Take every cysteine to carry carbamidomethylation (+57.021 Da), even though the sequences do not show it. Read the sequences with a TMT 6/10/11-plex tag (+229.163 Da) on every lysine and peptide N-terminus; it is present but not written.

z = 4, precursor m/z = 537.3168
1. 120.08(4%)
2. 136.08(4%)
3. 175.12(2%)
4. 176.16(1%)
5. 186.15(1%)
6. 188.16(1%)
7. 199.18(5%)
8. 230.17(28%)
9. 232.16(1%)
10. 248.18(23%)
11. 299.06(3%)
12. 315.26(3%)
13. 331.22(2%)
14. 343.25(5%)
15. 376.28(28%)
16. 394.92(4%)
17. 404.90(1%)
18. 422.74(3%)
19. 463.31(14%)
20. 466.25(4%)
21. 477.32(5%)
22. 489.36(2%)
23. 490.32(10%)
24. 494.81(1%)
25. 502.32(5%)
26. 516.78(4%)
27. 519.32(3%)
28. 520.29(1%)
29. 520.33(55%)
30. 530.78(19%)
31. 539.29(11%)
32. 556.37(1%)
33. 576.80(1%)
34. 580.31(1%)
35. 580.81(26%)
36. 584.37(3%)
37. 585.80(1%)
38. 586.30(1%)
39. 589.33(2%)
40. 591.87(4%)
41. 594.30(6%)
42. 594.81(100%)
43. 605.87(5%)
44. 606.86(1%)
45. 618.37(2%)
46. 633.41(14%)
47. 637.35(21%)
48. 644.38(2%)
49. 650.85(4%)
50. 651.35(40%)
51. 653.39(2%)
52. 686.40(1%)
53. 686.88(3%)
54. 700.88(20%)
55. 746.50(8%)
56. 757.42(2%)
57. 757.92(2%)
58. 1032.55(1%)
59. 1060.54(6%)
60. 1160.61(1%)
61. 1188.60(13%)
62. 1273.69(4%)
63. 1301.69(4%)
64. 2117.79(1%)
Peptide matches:
1. ISREESEQIVLIGSK [almost certain]
PTMs: only the fixed ones
Bonds covered: 11 of 14
Taxon: Homo sapiens
Residues the ladder does not order: S2-E5
Fragment matches:
intact tag 230.17
y2^2 232.16
a1 315.26
b1 343.25
y1 376.28
b5^2 422.74
y2 463.31
b6^2 466.25
y3-H2O 502.32
y3 520.33
b7^2 530.78
b8-H2O^2 585.80
b8-NH3^2 586.30
b8^2 594.81
y4 633.41
b9^2 651.35
b10^2 700.88
y5 746.50
b11^2 757.42
b11^2 M+1 757.92
a7 1032.55
b7 1060.54
a8 1160.61
b8 1188.60
a9 1273.69
b9 1301.69

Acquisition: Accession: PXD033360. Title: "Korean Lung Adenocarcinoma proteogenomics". In terms of species, the sample is from Homo sapiens. Recorded for this sample: material: lung tissue; clinical group: never-smoker lung adenocarcinoma without EGFR or ALK alteration; extract: tryptic peptides, high-pH reversed-phase fraction, global proteome; fraction: 19. Protease: trypsin. Mass spectrometer Q Exactive, fragmentation HCD.